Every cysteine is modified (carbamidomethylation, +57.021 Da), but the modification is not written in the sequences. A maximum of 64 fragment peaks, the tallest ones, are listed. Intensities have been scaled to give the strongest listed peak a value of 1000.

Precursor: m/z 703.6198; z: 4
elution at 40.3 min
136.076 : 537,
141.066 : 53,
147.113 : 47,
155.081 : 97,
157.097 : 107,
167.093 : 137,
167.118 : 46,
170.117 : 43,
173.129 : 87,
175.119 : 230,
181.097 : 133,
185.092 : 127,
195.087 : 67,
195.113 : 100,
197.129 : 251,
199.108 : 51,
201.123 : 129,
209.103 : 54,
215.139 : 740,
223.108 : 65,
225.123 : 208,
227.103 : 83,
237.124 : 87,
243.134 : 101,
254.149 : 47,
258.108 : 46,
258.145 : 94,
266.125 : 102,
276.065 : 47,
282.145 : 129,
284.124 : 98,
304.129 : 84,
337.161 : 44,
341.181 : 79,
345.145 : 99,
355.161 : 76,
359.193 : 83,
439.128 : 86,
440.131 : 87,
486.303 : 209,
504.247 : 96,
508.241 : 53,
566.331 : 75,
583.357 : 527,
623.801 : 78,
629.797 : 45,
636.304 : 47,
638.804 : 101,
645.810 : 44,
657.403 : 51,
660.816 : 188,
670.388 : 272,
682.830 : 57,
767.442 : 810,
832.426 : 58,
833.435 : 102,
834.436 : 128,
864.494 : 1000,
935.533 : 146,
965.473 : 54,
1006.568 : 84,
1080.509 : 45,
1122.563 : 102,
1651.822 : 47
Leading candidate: ELGPEQLTHHLQEVGHAAPPSPPLTR - probable
Mods: none
Intensity explained: 65%
Backbone bonds with an ion: 9 of 25
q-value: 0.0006
Protein's organism: Equus caballus
Stretches of unproven order: E1-L2, G3-H16, P23-T25
Matched peaks:
- 864.494: y8
- 767.442: y7
- 215.139: a2
- 583.357: y5
- 670.388: y6
- 175.119: y1
- 486.303: y4
- 225.123: b2-H2O
- 935.533: y9
- 167.093: internal-GH-CO
- 282.145: b3-H2O
- 185.092: internal-PS
- 157.097: internal-VG
- 266.125: internal-GHA
- 243.134: b2
- 195.113: internal-PP
- 284.124: internal-GPE
- 155.081: internal-GP
- 1006.568: y10
- 227.103: internal-PE
- 355.161: internal-PEQ
- 566.331: y5-NH3
- 195.087: internal-GH
- 209.103: internal-HA
- 965.473: b18-H2O++
- 508.241: b5-H2O
- 199.108: internal-PE-CO
- 636.304: b6-H2O
- 1651.822: b15-NH3
- 258.108: internal-EQ
- 167.118: internal-PP-CO
- 337.161: internal-GHAA

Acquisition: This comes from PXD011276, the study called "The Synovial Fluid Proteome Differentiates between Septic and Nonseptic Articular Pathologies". Material from Equus caballus was analysed. Proteolysis: trypsin. Mass spectrometer: Q Exactive.